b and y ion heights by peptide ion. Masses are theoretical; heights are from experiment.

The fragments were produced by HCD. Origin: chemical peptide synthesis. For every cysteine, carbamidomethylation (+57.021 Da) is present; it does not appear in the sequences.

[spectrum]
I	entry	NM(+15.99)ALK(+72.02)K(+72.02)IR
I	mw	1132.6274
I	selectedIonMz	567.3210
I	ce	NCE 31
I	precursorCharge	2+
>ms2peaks
picco 175.119 int. 44.7 <y1>
picco 262.086 int. 63.2 <b2>
picco 288.203 int. 21.7 <y2>
picco 333.123 int. 33.0 <b3>
picco 344.721 int. 5.6 <y4++>
picco 401.263 int. 7.1 <y5++>
picco 436.782 int. 0.6 <y6++>
picco 446.207 int. 7.3 <b4>
picco 480.265 int. 1.7 <b7++>
picco 488.319 int. 68.0 <y3>
picco 510.300 int. 4.6 <y7++>
picco 646.323 int. 5.5 <b5>
picco 688.435 int. 75.4 <y4>
picco 801.519 int. 71.5 <y5>
picco 846.439 int. 2.4 <b6>
picco 872.556 int. 100.0 <y6>
picco 959.523 int. 0.6 <b7>
picco 1019.592 int. 0.3 <y7>

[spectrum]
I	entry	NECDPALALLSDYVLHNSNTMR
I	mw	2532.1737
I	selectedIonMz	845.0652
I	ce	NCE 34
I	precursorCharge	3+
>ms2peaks
picco 175.119 int. 100.0 <y1>
picco 244.093 int. 47.7 <b2>
picco 404.123 int. 13.4 <b3>
picco 430.196 int. 15.1 <y7++>
picco 722.325 int. 26.7 <y6>
picco 859.384 int. 37.7 <y7>
picco 972.468 int. 37.4 <y8>
picco 1008.023 int. 15.6 <y18++>
picco 1071.536 int. 15.7 <y9>
picco 1349.627 int. 16.3 <y11>
picco 1436.659 int. 39.2 <y12>
picco 1549.743 int. 19.0 <y13>
picco 1662.827 int. 17.7 <y14>

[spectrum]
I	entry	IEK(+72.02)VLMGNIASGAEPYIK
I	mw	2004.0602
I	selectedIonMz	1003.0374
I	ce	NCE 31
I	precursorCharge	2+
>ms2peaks
picco 147.113 int. 9.1 <y1>
picco 243.134 int. 9.5 <b2>
picco 260.197 int. 9.3 <y2>
picco 423.260 int. 2.6 <y3>
picco 443.250 int. 100.0 <b3>
picco 520.313 int. 88.5 <y4>
picco 542.318 int. 50.8 <b4>
picco 571.318 int. 3.6 <b10++>
picco 649.356 int. 9.9 <y5>
picco 655.403 int. 22.0 <b5>
picco 720.393 int. 4.3 <y6>
picco 732.382 int. 1.9 <y14++>
picco 743.385 int. 0.6 <b14++>
picco 777.414 int. 16.8 <y7>
picco 786.443 int. 6.8 <b6>
picco 843.464 int. 2.9 <b7>
picco 864.446 int. 26.9 <y8>
picco 873.443 int. 2.8 <b16++>
picco 881.974 int. 1.3 <y16++>
picco 935.483 int. 28.1 <y9>
picco 946.495 int. 1.4 <y17++>
picco 957.507 int. 1.9 <b8>
picco 1048.567 int. 12.3 <y10>
picco 1070.591 int. 7.4 <b9>
picco 1141.629 int. 1.2 <b10>
picco 1162.610 int. 16.5 <y11>
picco 1219.632 int. 56.1 <y12>
picco 1228.661 int. 0.5 <b11>
picco 1350.672 int. 39.0 <y13>
picco 1356.719 int. 0.2 <b13>
picco 1463.756 int. 37.3 <y14>
picco 1485.762 int. 0.7 <b14>
picco 1562.825 int. 12.1 <y15>
picco 1762.941 int. 0.3 <y16>

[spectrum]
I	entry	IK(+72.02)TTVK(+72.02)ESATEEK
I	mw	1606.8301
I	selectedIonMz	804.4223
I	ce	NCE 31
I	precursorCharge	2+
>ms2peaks
picco 147.113 int. 11.1 <y1>
picco 276.155 int. 11.8 <y2>
picco 314.207 int. 92.4 <b2>
picco 405.198 int. 6.6 <y3>
picco 408.247 int. 0.4 <b6++>
picco 415.255 int. 31.5 <b3>
picco 472.769 int. 0.1 <b7++>
picco 497.240 int. 0.2 <y8++>
picco 506.246 int. 16.3 <y4>
picco 516.303 int. 4.8 <b4>
picco 546.775 int. 3.2 <y9++>
picco 577.283 int. 10.3 <y5>
picco 597.298 int. 0.7 <y10++>
picco 602.327 int. 0.4 <b10++>
picco 615.371 int. 3.0 <b5>
picco 647.822 int. 1.5 <y11++>
picco 664.315 int. 28.8 <y6>
picco 731.370 int. 0.1 <b12++>
picco 747.880 int. 5.4 <y12++>
picco 793.357 int. 33.1 <y7>
picco 815.487 int. 1.1 <b6>
picco 944.530 int. 0.9 <b7>
picco 993.474 int. 53.2 <y8>
picco 1092.542 int. 24.0 <y9>
picco 1193.590 int. 39.3 <y10>
picco 1203.647 int. 0.5 <b10>
picco 1294.637 int. 100.0 <y11>
picco 1461.732 int. 0.1 <b12>
picco 1494.753 int. 3.8 <y12>

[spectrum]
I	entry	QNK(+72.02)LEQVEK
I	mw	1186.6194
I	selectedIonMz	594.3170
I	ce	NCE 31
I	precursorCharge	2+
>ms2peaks
picco 147.113 int. 86.6 <y1>
picco 243.109 int. 37.6 <b2>
picco 276.155 int. 62.1 <y2>
picco 373.208 int. 5.5 <y6++>
picco 375.224 int. 38.8 <y3>
picco 407.209 int. 2.6 <b6++>
picco 443.225 int. 14.9 <b3>
picco 473.266 int. 19.6 <y7++>
picco 503.282 int. 42.6 <y4>
picco 521.264 int. 2.6 <b8++>
picco 530.288 int. 4.1 <y8++>
picco 556.309 int. 2.7 <b4>
picco 632.325 int. 100.0 <y5>
picco 685.352 int. 4.6 <b5>
picco 745.409 int. 93.7 <y6>
picco 813.410 int. 6.4 <b6>
picco 912.479 int. 0.9 <b7>
picco 945.525 int. 38.2 <y7>
picco 1041.521 int. 2.1 <b8>
picco 1059.568 int. 11.7 <y8>

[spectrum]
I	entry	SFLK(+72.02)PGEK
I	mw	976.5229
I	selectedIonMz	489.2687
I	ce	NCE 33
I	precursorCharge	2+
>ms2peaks
picco 147.113 int. 6.5 <y1>
picco 235.108 int. 19.5 <b2>
picco 276.155 int. 4.4 <y2>
picco 315.676 int. 0.5 <y5++>
picco 333.177 int. 7.8 <y3>
picco 348.192 int. 1.9 <b3>
picco 372.219 int. 2.9 <y6++>
picco 430.230 int. 100.0 <y4>
picco 445.753 int. 0.8 <y7++>
picco 548.308 int. 0.5 <b4>
picco 630.346 int. 25.8 <y5>
picco 702.382 int. 0.6 <b6>
picco 743.430 int. 23.9 <y6>
picco 890.498 int. 1.0 <y7>

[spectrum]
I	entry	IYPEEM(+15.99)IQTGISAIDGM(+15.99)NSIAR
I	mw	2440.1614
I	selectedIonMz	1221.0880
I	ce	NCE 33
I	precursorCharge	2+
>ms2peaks
picco 175.119 int. 78.8 <y1>
picco 246.156 int. 21.0 <y2>
picco 277.155 int. 35.7 <b2>
picco 359.240 int. 22.8 <y3>
picco 764.372 int. 85.9 <y7>
picco 879.399 int. 65.5 <y8>
picco 1063.520 int. 26.1 <y10>
picco 1150.552 int. 100.0 <y11>
picco 1263.636 int. 23.6 <y12>
picco 1320.658 int. 91.8 <y13>
picco 1421.705 int. 91.5 <y14>
picco 1549.764 int. 60.1 <y15>

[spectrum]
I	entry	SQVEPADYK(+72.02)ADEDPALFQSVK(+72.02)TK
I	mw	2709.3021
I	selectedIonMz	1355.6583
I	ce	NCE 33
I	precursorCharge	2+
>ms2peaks
picco 147.113 int. 5.1 <y1>
picco 216.098 int. 77.4 <b2>
picco 248.160 int. 12.1 <y2>
picco 315.166 int. 39.6 <b3>
picco 444.209 int. 14.4 <b4>
picco 448.277 int. 44.4 <y3>
picco 547.345 int. 11.0 <y4>
picco 634.377 int. 37.1 <y5>
picco 762.436 int. 21.2 <y6>
picco 909.504 int. 34.7 <y7>
picco 1022.588 int. 14.6 <y8>
picco 1093.625 int. 6.0 <y9>
picco 1134.057 int. 7.4 <y19++>
picco 1190.678 int. 100.0 <y10>
picco 1305.705 int. 12.2 <y11>
picco 1434.747 int. 13.1 <y12>
picco 1549.774 int. 15.3 <y13>
picco 1620.812 int. 29.1 <y14>
picco 1820.928 int. 7.9 <y15>

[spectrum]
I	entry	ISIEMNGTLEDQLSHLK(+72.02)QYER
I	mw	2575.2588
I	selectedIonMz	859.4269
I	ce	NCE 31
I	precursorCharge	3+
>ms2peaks
picco 175.119 int. 71.4 <y1>
picco 201.123 int. 100.0 <b2>
picco 574.291 int. 12.4 <b5>
picco 595.283 int. 7.3 <y4>
picco 744.876 int. 14.4 <y11++>
picco 795.400 int. 29.4 <y5>
picco 809.397 int. 35.0 <y12++>
picco 908.484 int. 51.2 <y6>
picco 1001.995 int. 34.1 <y16++>
picco 1045.542 int. 60.1 <y7>
picco 1067.515 int. 27.8 <y17++>
picco 1132.037 int. 33.7 <y18++>
picco 1617.787 int. 34.4 <y12>

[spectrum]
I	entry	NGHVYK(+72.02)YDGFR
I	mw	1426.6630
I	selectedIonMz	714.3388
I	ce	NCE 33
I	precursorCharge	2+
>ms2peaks
picco 172.072 int. 1.0 <b2>
picco 175.119 int. 9.5 <y1>
picco 286.135 int. 0.5 <b5++>
picco 309.131 int. 61.1 <b3>
picco 322.187 int. 0.9 <y2>
picco 379.209 int. 47.9 <y3>
picco 408.199 int. 16.3 <b4>
picco 494.236 int. 6.0 <y4>
picco 510.743 int. 0.6 <y7++>
picco 560.277 int. 0.5 <y8++>
picco 571.262 int. 4.9 <b5>
picco 628.807 int. 16.3 <y9++>
picco 657.299 int. 16.5 <y5>
picco 771.378 int. 3.5 <b6>
picco 857.415 int. 25.7 <y6>
picco 934.442 int. 1.1 <b7>
picco 1020.479 int. 100.0 <y7>
picco 1049.469 int. 1.8 <b8>
picco 1119.547 int. 58.7 <y8>
picco 1256.606 int. 2.1 <y9>
picco 1313.627 int. 1.0 <y10>

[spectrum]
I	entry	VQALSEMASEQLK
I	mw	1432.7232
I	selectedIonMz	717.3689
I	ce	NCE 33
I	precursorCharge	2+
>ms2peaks
picco 147.113 int. 19.4 <y1>
picco 228.134 int. 100.0 <b2>
picco 260.197 int. 7.8 <y2>
picco 299.171 int. 67.2 <b3>
picco 388.255 int. 12.5 <y3>
picco 412.255 int. 2.3 <b4>
picco 517.298 int. 11.4 <y4>
picco 604.330 int. 37.3 <y5>
picco 675.367 int. 24.5 <y6>
picco 806.408 int. 32.0 <y7>
picco 917.440 int. 4.6 <b9>
picco 935.450 int. 20.5 <y8>
picco 1022.482 int. 79.6 <y9>
picco 1135.566 int. 33.7 <y10>
picco 1206.604 int. 91.4 <y11>